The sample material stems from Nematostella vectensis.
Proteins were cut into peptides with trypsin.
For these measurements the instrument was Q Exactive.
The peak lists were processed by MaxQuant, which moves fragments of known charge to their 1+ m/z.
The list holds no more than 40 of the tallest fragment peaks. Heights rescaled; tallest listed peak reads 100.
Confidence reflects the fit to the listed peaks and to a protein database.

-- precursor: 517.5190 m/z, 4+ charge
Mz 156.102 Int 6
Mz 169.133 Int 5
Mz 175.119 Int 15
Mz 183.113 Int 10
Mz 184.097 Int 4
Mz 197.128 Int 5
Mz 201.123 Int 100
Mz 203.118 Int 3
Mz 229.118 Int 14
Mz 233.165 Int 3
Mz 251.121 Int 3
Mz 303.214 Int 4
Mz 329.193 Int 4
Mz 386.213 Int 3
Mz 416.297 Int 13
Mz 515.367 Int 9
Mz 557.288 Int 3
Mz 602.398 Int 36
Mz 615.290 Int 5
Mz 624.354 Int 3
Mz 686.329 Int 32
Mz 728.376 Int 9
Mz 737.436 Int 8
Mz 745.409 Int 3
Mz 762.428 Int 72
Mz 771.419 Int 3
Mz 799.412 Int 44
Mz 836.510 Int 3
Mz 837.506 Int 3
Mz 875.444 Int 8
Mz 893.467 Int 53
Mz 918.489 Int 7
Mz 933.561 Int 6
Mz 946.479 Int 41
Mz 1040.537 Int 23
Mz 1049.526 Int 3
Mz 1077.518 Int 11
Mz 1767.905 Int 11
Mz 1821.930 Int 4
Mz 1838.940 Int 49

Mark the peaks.
mz,ion
175.119,y1
303.214,y2
416.297,y3
515.367,y4
602.398,y5
762.428,y6
893.467,y7
1040.537,y8
1767.905,y14
1838.940,y15
229.118,b2
745.409,y6-NH3
1821.930,y15-NH3
201.123,a2
329.193,internal-ATR

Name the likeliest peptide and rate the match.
{"DLATRPMELFMC(+57.02)SVLKR": "firm, 99%"}

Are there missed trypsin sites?
Yes: after K16 (1 in all).

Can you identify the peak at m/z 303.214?
m/z 303.214, ion y2, the last 2 residues (KR), charge 1+.

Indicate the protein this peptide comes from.
small monomeric GTPase (NEMVEDRAFT_v1g234402, A7RS05), residues 162 to 178.

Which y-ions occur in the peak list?
y1, y2, y3, y4, y5, y6, y7, y8, y14 and y15.